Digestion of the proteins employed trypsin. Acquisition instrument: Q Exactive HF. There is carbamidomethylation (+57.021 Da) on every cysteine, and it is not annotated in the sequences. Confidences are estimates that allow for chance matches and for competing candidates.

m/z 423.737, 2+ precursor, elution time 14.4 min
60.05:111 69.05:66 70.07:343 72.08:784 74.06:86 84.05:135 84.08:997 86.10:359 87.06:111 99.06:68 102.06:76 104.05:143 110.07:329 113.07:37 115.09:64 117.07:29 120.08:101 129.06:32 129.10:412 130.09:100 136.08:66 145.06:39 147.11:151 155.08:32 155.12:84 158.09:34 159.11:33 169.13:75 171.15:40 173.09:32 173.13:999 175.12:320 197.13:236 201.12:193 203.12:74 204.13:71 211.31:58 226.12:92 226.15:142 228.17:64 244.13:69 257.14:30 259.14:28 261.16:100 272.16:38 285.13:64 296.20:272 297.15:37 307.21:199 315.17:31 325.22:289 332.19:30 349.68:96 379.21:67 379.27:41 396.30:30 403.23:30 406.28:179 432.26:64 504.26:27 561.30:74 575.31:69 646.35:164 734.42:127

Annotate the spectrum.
{"a1": 60.05, "T immonium": 74.06, "K-17 immonium": 84.08, "L/I immonium": 86.10, "N immonium": 87.06, "y1-18": 129.10, "y1-17": 130.09, "y1": 147.11, "a2": 173.13, "b2": 201.12, "y2-17": 244.13, "y2": 261.16, "b3": 272.16, "y3-17": 315.17, "y3": 332.19, "y4": 403.23, "y6": 575.31, "y7": 646.35}

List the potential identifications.
SIAATAANK, probability 99%

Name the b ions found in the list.
b2 and b3.

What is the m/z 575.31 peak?
The signal at m/z 575.31 is annotated y6: the last 6 residues (ATAANK), charge 1+.